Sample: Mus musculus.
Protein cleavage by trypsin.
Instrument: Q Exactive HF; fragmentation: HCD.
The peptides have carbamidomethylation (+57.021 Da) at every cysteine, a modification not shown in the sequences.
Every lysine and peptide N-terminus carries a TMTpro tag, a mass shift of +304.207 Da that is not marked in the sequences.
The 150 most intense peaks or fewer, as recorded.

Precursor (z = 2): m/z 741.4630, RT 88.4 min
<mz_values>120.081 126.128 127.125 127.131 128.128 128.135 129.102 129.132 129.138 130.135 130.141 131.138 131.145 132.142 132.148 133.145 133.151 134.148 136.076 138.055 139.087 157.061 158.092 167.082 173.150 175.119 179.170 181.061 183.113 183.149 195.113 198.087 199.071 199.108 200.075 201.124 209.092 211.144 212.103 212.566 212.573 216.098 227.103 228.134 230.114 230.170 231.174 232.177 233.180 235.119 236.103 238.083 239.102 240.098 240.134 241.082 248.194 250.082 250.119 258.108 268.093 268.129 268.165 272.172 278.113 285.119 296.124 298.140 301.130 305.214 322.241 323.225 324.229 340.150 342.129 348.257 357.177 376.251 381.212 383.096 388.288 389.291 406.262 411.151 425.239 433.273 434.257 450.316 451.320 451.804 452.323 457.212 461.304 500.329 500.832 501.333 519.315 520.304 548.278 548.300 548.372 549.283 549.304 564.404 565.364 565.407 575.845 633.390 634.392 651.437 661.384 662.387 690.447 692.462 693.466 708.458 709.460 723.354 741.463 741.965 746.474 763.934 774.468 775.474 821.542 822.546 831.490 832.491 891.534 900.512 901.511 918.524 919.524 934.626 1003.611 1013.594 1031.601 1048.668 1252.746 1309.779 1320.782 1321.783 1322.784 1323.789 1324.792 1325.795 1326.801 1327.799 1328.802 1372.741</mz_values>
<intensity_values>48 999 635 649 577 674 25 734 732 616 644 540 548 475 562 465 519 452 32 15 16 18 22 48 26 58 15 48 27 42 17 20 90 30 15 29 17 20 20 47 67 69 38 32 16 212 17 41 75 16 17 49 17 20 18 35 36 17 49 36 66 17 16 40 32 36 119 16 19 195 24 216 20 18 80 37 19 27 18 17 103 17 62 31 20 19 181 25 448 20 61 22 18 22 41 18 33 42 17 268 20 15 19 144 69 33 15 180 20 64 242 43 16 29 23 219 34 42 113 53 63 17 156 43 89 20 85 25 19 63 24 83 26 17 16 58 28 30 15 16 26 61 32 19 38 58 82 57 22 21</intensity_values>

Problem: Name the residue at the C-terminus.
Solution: Lysine, symbol K.

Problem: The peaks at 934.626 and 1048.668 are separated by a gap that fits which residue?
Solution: A difference of 114.042 is observed; it matches asparagine (N), residue mass 114.043.

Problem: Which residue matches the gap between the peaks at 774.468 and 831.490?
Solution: The gap amounts to 57.022; the matching residue is glycine (G) at residue mass 57.021.

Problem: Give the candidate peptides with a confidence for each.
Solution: {"ENLLGSIK": "99%"}

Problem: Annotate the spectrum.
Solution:
mz,ion
451.32,y(1)
564.40,y(2)
651.44,y(3)
708.46,y(4)
821.54,y(5)
934.63,y(6)
1048.67,y(7)
434.26,b(1)
548.30,b(2)
661.38,b(3)
774.47,b(4)
831.49,b(5)
918.52,b(6)
1031.60,b(7)
690.45,y(4)-H2O
900.51,b(6)-H2O
1013.59,b(7)-H2O
406.26,a(1)
520.30,a(2)
633.39,a(3)
746.47,a(4)
1003.61,a(7)
741.46,parent++
183.11,int SI-H2O
201.12,int SI
228.13,int NL
305.21,intact tag
126.13,tag reporter
127.13,tag reporter
127.13,tag reporter
128.13,tag reporter
128.14,tag reporter
129.13,tag reporter
129.14,tag reporter
130.14,tag reporter
130.14,tag reporter
131.14,tag reporter
131.15,tag reporter
132.14,tag reporter
132.15,tag reporter
133.15,tag reporter
133.15,tag reporter
134.15,tag reporter
452.32,y(1) isotope
549.30,b(2) isotope
565.41,y(2) isotope
634.39,a(3) isotope
662.39,b(3) isotope
709.46,y(4) isotope
741.97,parent++ isotope
775.47,b(4) isotope
822.55,y(5) isotope
832.49,b(5) isotope
901.51,b(6)-H2O isotope
919.52,b(6) isotope

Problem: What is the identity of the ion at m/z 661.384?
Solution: m/z 661.384 = b(3); the first 3 residues (ENL), charge 1+.

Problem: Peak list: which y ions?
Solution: y1, y2, y3, y4, y5, y6 and y7.